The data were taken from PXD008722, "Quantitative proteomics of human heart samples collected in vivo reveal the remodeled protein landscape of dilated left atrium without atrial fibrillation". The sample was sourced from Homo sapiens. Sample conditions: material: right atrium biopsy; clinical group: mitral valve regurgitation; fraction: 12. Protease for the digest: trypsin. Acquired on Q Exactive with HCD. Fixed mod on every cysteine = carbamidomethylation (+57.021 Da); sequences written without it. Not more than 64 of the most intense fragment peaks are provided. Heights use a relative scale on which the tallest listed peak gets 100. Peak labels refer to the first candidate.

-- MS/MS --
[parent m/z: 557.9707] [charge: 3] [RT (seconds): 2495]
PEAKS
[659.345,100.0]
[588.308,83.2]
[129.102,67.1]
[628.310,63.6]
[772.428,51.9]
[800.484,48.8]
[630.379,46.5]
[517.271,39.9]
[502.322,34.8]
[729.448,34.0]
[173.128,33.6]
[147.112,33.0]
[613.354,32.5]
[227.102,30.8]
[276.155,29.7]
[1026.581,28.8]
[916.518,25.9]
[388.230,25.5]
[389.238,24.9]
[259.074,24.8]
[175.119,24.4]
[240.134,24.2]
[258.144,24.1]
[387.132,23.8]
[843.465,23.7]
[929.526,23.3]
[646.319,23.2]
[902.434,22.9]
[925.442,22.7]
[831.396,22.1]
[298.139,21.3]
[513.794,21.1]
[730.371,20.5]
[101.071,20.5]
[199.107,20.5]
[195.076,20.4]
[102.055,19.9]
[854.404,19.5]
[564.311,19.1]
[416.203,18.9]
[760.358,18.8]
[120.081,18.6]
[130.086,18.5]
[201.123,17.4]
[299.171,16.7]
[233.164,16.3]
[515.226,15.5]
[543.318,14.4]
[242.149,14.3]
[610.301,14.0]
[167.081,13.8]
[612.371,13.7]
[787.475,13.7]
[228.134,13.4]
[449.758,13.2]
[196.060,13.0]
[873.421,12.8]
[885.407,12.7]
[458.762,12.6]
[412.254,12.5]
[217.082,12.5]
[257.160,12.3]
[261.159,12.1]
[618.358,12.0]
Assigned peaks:
  147.112 y1 +K
  276.155 y2 +E
  389.238 y3 +I
  502.322 y4 +L
  630.379 y5 +Q
  729.448 y6 +V
  800.484 y7 +A
  929.526 y8 +E
  1026.581 y9 +P
  513.794 y9^2
  646.319 b5
  129.102 y1-H2O
  130.086 y1-NH3
  258.144 y2-H2O
  612.371 y5-H2O
  613.354 y5-NH3
  259.074 b2-H2O
  387.132 b3-H2O
  515.226 b4-H2O
  628.310 b5-H2O
  854.404 b7-H2O
  925.442 b8-H2O
  102.055 a1
  298.139 PEA internal
  299.171 AVQ internal
  412.254 AVQL internal
  101.071 imm Q
Top candidate: EM(+15.99)QKLPEAVQLIEK
Chance of being right: 99%
Mods: oxidation on M2; Molecular formula: C73H126N18O24S; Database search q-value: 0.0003; Order not shown by the fragments: E1-L5
Likely interfering peptide: FLEQQNAALAAEVNR [z=3] - y1 175.119, b2 261.159, y3 388.230, y4 517.271, y5 588.308, y6 659.345, b6 760.358, y7 772.428, b7 831.396, y8 843.465, b8 902.434